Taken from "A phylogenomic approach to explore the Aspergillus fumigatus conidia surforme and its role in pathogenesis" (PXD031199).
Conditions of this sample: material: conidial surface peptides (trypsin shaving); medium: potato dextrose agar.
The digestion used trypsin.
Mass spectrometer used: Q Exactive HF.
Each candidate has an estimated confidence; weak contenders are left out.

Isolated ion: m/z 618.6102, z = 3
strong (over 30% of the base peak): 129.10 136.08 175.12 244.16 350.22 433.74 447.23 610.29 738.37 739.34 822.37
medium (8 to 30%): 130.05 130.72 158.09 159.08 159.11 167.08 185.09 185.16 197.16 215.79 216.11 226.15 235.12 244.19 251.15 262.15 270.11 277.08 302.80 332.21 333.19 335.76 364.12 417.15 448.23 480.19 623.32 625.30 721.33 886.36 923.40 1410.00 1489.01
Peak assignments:
175.12  y1+
262.15  y2+
333.19  y3+
447.23  y4+
610.29  y5+
739.34  y6+
886.36  y7+
350.22  b3+
158.09  y1-NH3+
721.33  y6-H2O+
822.37  y7-CH4SO+
332.21  b3-H2O+
185.16  a2+
159.08  internal-AS
235.12  internal-HP
251.15  internal-LH
270.11  internal-PGD
277.08  internal-M[Oxidation]E
136.08  imm Y
Peptide call: VLHPGDM[Oxidation]TTM[Oxidation]EYNASR
Probability: 98%
Modifications: oxidation on M7 and oxidation on M10; Formula: C76H120N22O28S2; Intensity explained: 52%; Precursor neutral mass: 1852.809 Da; Order not shown by the fragments: V1-H3, P4-T9